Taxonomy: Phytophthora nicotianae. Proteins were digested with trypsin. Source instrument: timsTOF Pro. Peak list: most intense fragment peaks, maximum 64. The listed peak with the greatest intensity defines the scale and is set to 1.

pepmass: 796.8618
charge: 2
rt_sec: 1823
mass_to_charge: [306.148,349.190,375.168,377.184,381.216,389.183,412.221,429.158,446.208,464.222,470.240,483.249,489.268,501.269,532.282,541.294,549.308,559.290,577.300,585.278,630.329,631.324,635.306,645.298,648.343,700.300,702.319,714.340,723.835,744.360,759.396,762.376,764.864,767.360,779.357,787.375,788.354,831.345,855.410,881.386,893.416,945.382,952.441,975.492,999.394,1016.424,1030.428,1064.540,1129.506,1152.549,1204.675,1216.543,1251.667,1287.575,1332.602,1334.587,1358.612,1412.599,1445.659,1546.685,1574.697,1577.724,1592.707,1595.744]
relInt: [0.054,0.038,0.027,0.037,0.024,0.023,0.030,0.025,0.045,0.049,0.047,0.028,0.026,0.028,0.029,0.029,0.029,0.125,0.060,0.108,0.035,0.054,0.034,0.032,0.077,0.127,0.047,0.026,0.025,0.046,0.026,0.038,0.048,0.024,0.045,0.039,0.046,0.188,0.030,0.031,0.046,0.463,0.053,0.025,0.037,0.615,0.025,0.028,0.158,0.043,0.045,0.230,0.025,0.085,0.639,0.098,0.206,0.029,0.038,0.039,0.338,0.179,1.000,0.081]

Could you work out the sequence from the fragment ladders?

In neutral form, the 2+ precursor at m/z 796.8618 has a mass of 1591.709 Da.

For the y series, read from the C-terminus and start from water plus a proton (19.018):
y ion 381.216: +362.198 = a gap of unknown composition
y ion 585.278: +204.062 = a gap (could be G + M(+15.99), in either order)
y ion 700.300: +115.022 = D
y ion 831.345: +131.045 = M
y ion 945.382: +114.037 = N
y ion 1016.424: +71.042 = A
y ion 1129.506: +113.082 = L/I
y ion 1216.543: +87.037 = S
y ion 1287.575: +71.032 = A
y ion 1358.612: +71.037 = A
y ion 1445.659: +87.047 = S
From the final y ion to the full peptide (MH+): 147.06 = F

Stepping through the b ions from the N-terminus, beginning from a proton (1.007):
b ion 306.148: +305.141 = a gap of unknown composition
b ion 377.184: +71.036 = A
b ion 464.222: +87.038 = S
b ion 577.300: +113.078 = L/I
b ion 648.343: +71.043 = A
b ion 762.376: +114.033 = N
b ion 893.416: +131.040 = M

Sequence with mass gaps: FSAASLANMD[204.062 Da][362.198 Da]. Any L could be I.

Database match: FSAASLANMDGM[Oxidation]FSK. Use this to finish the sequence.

- GM[Oxidation]: calculated 204.057, observed 204.062
- FSK: calculated 362.195, observed 362.198
Calculated mass 1591.701 Da; observed 1591.709 Da.

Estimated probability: 0.99
What each peak is: 381.216 (y3 +FSK), 585.278 (y5 +GM[Oxidation]), 700.300 (y6 +D), 831.345 (y7 +M), 945.382 (y8 +N), 1016.424 (y9 +A), 1129.506 (y10 +L), 1216.543 (y11 +S), 1287.575 (y12 +A), 1358.612 (y13 +A), 1445.659 (y14 +S), 306.148 (b3 +FSA), 377.184 (b4 +A), 464.222 (b5 +S), 577.300 (b6 +L), 648.343 (b7 +A), 762.376 (b8 +N), 893.416 (b9 +M), 881.386 (y8-CH4SO), 999.394 (y9-NH3), 1152.549 (y11-CH4SO), 446.208 (b5-H2O), 559.290 (b6-H2O), 630.329 (b7-H2O), 744.360 (b8-H2O), 349.190 (a4), 549.308 (a6), 764.864 (prec-CH4SO²⁺), 788.354 (prec-NH3²⁺)